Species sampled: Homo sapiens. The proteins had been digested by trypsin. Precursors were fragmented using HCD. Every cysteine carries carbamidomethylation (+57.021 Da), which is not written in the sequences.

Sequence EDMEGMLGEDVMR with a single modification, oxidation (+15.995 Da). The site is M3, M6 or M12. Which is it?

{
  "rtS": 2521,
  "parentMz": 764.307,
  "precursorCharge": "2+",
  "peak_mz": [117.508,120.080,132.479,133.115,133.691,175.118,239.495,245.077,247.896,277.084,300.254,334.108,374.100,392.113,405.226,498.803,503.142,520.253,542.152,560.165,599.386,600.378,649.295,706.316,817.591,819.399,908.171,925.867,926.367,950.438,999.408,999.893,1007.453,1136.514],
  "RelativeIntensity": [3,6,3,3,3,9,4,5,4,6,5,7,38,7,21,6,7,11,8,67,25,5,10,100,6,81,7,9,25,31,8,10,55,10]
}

Take b_3+ at 392.113, y_8+ at 950.438 and y_9+ at 1007.453: this evidence fits M3 and not M6. When tested against y_6+ at 706.316, y_7+ at 819.399 and y_9+ at 1007.453, the placement at M3 holds and the placement at M12 does not. It sits on M3: EDM(+15.99)EGMLGEDVMR.

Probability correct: 99%
Matched peaks:
m/z 175.118: y_1+
m/z 405.226: y_3+
m/z 520.253: y_4+
m/z 649.295: y_5+
m/z 706.316: y_6+
m/z 819.399: y_7+
m/z 950.438: y_8+
m/z 1007.453: y_9+
m/z 245.077: b_2+
m/z 392.113: b_3+
m/z 374.100: b_3-H2O+
m/z 503.142: b_4-H2O+
m/z 560.165: b_5-H2O+
m/z 277.084: int. M(+15.99)E
m/z 334.108: int. M(+15.99)EG